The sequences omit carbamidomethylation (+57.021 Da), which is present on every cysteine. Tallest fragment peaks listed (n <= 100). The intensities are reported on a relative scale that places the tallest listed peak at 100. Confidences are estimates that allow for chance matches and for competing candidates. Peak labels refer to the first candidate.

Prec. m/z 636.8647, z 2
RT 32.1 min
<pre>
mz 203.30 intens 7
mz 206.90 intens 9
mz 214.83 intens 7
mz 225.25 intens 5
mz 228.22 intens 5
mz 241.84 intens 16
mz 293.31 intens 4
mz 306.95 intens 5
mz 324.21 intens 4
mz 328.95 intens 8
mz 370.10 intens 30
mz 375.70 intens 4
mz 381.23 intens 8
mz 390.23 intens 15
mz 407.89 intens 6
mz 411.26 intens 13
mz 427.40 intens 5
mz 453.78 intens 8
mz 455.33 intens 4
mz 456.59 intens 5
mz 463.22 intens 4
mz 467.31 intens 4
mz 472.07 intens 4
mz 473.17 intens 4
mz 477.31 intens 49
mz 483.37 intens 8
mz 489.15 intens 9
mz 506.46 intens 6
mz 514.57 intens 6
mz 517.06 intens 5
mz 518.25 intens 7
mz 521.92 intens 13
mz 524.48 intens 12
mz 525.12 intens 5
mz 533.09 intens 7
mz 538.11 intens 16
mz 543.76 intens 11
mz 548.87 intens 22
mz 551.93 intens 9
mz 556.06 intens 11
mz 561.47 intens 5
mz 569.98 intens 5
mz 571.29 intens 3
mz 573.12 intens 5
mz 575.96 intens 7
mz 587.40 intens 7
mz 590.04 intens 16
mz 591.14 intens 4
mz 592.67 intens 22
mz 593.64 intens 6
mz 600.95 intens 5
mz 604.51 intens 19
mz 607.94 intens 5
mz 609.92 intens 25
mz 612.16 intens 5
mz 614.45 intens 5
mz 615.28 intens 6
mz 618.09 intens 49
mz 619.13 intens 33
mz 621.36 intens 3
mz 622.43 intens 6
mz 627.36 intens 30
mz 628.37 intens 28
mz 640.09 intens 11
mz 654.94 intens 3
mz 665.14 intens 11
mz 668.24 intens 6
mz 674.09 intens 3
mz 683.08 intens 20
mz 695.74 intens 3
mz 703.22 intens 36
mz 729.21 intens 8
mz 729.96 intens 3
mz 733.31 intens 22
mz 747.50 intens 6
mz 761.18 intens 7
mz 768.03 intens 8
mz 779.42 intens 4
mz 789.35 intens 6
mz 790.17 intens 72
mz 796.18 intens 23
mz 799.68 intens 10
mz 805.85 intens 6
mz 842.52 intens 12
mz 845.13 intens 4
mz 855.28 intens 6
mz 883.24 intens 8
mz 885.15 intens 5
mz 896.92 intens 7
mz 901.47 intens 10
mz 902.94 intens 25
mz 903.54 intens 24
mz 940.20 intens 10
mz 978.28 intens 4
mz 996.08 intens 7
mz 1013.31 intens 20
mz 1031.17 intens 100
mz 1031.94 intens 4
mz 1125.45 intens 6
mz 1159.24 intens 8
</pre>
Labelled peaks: b2 (241.84) | b3 (370.10) | y5 (477.31) | b5-18 (551.93) | b5 (569.98) | y6-17 (573.12) | y6 (590.04) | y6+i (591.14) | prec-18^2 (627.36) | b6-18 (665.14) | b6 (683.08) | y7 (703.22) | y8 (790.17) | b7 (796.18) | b8 (883.24) | b9 (940.20) | y10-18 (1013.31) | y10 (1031.17) | y11 (1159.24)
Proposed peptide: LQQLSLLSGGEK (99%)
Modifications: none
Chemical formula: C55H97N15O19
Mass error: +5.0 ppm
Share of listed intensity explained: 39%
Taxon: Trichococcus patagoniensis
Order not shown by the fragments: G10-K12

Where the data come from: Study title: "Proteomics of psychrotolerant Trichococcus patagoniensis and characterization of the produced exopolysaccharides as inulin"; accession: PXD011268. The sample originates from Trichococcus patagoniensis. Sample conditions: strain: DSM 18806T; material: cells; treatment: growth at 30 °C; extract: French press lysate, in-gel tryptic digest; fraction: gel slice d. The proteins had been digested by trypsin. Instrument: LTQ Orbitrap; fragmentation: CID. The fragment scans are low resolution (about ±0.5 m/z).